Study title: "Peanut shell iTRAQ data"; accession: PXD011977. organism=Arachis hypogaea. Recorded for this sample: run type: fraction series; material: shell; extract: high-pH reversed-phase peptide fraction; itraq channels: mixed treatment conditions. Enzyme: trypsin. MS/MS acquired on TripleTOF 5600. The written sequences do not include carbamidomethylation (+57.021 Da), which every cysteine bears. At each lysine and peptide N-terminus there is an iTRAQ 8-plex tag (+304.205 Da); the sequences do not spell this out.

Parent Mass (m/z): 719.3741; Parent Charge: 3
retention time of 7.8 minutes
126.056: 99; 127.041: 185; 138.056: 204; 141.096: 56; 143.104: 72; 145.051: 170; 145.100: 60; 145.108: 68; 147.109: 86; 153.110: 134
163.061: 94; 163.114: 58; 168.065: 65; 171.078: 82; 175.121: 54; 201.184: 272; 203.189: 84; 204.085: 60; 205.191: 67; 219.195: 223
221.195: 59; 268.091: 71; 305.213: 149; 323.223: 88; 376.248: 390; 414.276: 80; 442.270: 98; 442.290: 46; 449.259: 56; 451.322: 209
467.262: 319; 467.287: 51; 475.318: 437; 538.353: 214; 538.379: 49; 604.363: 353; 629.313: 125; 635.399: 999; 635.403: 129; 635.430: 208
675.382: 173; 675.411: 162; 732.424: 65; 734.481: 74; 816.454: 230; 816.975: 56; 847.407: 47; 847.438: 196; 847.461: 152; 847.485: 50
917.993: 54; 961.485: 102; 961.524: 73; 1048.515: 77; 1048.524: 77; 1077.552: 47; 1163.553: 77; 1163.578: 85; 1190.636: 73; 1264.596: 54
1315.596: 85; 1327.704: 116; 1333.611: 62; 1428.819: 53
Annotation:
mz,ion
451.322,y1 +K
538.353,y2 +S
635.403,y3 +P
734.481,y4 +V
376.248,b1 +A
475.318,b2 +V
604.363,b3 +E
675.411,b4 +A
732.424,b5 +G
847.438,b6 +D
961.485,b7 +N
1048.524,b8 +S
1163.553,b9 +D
1264.596,b10 +T
1333.611,b11-H2O
305.213,intact tag
Best candidate: AVEAGDNSDTSAVPSK
Match confidence: high, 99%
Alternatives: nothing close
Modified residues: only the fixed ones; Molecular formula: C76[13C]14H150N24[15N]2O34; Precursor error: -9.9 ppm; Bond coverage: 14 of 15; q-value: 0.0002; Protein's organism: Arachis hypogaea; Precursor neutral mass: 2155.100 Da; Order not fixed by the main ion series: S11-A12